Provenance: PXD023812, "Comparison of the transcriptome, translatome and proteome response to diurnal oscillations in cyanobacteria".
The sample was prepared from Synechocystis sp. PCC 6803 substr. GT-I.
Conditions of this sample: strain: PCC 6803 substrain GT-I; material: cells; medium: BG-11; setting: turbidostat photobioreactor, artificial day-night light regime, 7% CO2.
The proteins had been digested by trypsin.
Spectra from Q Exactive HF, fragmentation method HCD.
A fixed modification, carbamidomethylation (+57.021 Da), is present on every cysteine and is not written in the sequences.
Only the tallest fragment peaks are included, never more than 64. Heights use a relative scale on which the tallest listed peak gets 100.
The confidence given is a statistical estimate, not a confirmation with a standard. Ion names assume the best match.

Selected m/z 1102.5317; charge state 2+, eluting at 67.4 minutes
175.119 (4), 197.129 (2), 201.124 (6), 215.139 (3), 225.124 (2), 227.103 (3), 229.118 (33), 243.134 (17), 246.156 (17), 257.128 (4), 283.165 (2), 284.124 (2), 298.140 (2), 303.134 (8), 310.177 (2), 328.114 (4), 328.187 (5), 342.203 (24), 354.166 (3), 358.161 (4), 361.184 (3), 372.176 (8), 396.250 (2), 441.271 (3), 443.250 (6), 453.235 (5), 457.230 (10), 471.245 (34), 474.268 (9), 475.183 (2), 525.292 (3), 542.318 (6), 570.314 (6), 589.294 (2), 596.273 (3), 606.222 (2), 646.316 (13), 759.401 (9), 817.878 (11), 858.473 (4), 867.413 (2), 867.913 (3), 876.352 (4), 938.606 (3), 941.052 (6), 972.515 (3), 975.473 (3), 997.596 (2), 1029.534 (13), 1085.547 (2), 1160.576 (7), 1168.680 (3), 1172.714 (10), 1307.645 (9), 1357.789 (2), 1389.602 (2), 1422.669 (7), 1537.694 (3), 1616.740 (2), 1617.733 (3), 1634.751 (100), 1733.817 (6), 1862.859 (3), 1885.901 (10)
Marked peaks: y1 (175.119), int. VP (197.129), a2 (201.124), int. EI-CO (215.139), int. EI-H2O (225.124), b2 (229.118), int. EI (243.134), y2 (246.156), int. PDD (328.114), b3 (342.203), int. EIE-H2O (354.166), y3 (361.184), int. EIE (372.176), a4 (443.250), b4-H2O (453.235), b4 (471.245), y4 (474.268), int. PDDF (475.183), a5 (542.318), b5 (570.314), y5 (589.294), int. PDDFM (606.222), y6 (646.316), y7 (759.401), y15++ (817.878), y8 (858.473), y16++ (867.413), y16++ iso1 (867.913), y9 (972.515), y10 (1029.534), y11 (1160.576), y12 (1307.645), y13 (1422.669), y14 (1537.694), y15-H2O (1616.740), y15-NH3 (1617.733), y15 (1634.751), y16 (1733.817), y17 (1862.859)
Match: VEIEVPDDFMGNVIGDLN[Deamidated]AR [0.99]
Error: +1.0 ppm | Cleavages seen: 18 of 19 | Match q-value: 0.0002 | Source protein: Elongation factor G 2 (fusB, P74228) | Neutral mass: 2203.049 Da | Order not shown by the fragments: V1-E2